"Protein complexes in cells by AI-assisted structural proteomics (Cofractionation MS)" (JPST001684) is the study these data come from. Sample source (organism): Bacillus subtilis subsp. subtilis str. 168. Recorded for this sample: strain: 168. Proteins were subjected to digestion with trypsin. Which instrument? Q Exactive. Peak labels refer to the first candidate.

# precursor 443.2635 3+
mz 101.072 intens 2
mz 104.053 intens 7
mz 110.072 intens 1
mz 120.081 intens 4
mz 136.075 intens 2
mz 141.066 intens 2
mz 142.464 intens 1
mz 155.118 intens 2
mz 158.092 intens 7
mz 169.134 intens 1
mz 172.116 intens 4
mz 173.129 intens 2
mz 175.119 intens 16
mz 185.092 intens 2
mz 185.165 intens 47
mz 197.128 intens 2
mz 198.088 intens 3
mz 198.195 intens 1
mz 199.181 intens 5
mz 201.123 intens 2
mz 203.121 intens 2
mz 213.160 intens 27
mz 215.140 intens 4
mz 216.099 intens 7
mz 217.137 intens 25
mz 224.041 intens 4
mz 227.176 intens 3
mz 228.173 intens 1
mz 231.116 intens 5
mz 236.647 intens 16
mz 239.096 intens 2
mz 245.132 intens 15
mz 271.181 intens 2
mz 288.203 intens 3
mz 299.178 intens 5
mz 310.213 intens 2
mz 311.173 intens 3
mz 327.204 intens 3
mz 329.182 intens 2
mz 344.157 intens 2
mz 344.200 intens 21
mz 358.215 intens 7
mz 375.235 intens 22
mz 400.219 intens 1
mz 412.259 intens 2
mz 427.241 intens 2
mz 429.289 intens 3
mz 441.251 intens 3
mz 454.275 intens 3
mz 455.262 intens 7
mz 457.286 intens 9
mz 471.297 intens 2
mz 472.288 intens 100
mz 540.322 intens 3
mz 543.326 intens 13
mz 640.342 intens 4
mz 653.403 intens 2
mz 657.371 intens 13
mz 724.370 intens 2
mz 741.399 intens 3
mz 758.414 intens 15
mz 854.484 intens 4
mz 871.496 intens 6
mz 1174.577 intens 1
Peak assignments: 175.119 y1 +R, 288.203 y2 +I, 375.235 y3 +S, 472.288 y4 +P, 236.647 y4^2, 543.326 y5 +A, 657.371 y6 +N, 758.414 y7 +T, 871.496 y8 +L, 213.160 b2 +LV, 344.200 b3 +M, 457.286 b4 +L, 158.092 y1-NH3, 454.275 y4-H2O, 455.262 y4-NH3, 640.342 y6-NH3, 653.403 b6-H2O, 185.165 a2, 429.289 a4, 173.129 internal SI-CO, 185.092 internal PS, 197.128 internal LT-H2O, 198.088 internal TN-H2O, 199.181 internal LL-CO, 201.123 internal SI, 203.121 internal VM-CO, 215.140 internal LT, 216.099 internal TN, 217.137 internal ML-CO, 227.176 internal LL, 231.116 internal VM, 245.132 internal ML, 311.173 internal LTN-H2O, 329.182 internal LTN, 358.215 internal MLL, 400.219 internal LTNA, 104.053 Imm-M
Putative peptide: LVMLLTNAPSIR
Probability correct: 99%
Close rivals: none
Chemical formula: C59H106N16O16S | Calculated monoisotopic mass: 1326.7693 Da | Backbone bonds with an ion: 10 of 11 | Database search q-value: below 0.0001 | Protein: Lysine--tRNA ligase (lysS, P37477) | Organism: Bacillus subtilis | Precursor neutral mass: 1326.769 Da | Order not fixed by the main ion series: L1-V2